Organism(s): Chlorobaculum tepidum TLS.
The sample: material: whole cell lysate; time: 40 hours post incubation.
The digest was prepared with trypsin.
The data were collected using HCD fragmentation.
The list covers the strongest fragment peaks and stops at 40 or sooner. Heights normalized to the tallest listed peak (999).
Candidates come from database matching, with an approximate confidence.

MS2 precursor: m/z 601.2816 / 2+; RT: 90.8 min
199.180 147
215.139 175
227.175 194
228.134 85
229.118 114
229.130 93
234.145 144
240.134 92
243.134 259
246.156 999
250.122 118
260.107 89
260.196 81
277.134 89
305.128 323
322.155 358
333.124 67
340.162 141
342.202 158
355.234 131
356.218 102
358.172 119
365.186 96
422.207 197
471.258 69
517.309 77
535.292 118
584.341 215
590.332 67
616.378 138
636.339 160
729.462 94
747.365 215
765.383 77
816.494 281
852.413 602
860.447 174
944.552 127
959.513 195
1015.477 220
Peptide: WYSETLGMSK
Certainty: 99%
Calculated monoisotopic mass: 1200.5485 Da; Mass error: +0.1 ppm; Intensity explained: 30%; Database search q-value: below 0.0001; Protein match: Glycine--tRNA ligase (glyQS, Q8KAB1); Position in protein: 258-267
Fragment annotation:
y2: 234.145
a2: 322.155
y3: 365.186
y4: 422.207
y5: 535.292
y6: 636.339
y7-H2O: 747.365
y7: 765.383
y8: 852.413
y9: 1015.477